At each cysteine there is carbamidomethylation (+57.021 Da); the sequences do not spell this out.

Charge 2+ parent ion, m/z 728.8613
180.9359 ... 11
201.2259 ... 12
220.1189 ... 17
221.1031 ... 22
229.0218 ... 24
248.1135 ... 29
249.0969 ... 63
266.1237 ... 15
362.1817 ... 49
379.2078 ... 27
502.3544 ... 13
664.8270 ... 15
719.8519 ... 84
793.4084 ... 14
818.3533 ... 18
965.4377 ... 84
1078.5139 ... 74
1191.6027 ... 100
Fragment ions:
- 818.35: y6
- 965.44: y7
- 1078.51: y8
- 1191.60: y9
- 664.83: y10++
- 266.12: b2
- 379.21: b3
- 248.11: b2-H2O
- 249.10: b2-NH3
- 362.18: b3-NH3
- 719.85: precursor-H2O++
Best match: QHLLFQQEEER - very strong, 99%
Mods: none
Elemental formula: C63H97N19O21
Calculated monoisotopic mass: 1455.7106 Da
Precursor error: -1.8 ppm
Share of listed intensity explained: 83%
Backbone bonds with an ion: 5 of 10
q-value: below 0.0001
Source protein: Protein piccolo (PCLO, Q9Y6V0)
Position in protein: 3265-3275
Precursor neutral mass: 1455.708 Da
Order not shown by the fragments: Q6-R11

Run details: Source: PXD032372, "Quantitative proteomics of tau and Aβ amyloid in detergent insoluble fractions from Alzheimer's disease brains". This one is from Homo sapiens. The sample: material: frontal cortex; clinical group: Alzheimer's disease. The digestion used trypsin. Run on Orbitrap Eclipse, fragmented with HCD.